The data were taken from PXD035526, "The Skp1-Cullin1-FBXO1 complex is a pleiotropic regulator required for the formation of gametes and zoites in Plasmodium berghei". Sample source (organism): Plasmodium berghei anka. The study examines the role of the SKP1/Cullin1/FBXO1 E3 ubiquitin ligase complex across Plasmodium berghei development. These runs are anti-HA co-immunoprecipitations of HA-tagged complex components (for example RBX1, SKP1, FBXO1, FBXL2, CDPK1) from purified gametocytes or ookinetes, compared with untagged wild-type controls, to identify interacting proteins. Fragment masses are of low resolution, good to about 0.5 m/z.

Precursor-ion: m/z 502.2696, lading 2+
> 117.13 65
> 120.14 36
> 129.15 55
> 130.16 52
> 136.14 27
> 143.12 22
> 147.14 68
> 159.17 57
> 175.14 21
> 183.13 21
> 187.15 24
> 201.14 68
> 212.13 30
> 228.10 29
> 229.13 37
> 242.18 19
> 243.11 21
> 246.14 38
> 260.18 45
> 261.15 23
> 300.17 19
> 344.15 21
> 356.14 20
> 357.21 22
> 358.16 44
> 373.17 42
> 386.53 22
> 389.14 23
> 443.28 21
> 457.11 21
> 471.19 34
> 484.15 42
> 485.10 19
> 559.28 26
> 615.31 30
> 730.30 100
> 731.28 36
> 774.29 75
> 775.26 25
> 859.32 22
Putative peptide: SGEN(+0.98)IELIK
Confidence: confident, 99%
Mods: deamidation on N4; Chemical formula: C43H74N10O17; Precursor error: +1.3 ppm; Matched intensity: 36%; Stretches of unproven order: S1-G2, I5-E6
Peak identities:
| m/z | ion |
|---|---|
| 147.14 | y_1 |
| 242.18 | y_2-H2O |
| 243.11 | y_2-NH3 |
| 246.14 | a_3 |
| 260.18 | y_2 |
| 356.14 | y_3-NH3 |
| 373.17 | y_3 |
| 389.14 | b_4 |
| 484.15 | b_5-H2O |
| 615.31 | y_5 |
| 730.30 | y_6 |
| 731.28 | y_6 13C |
| 859.32 | y_7 |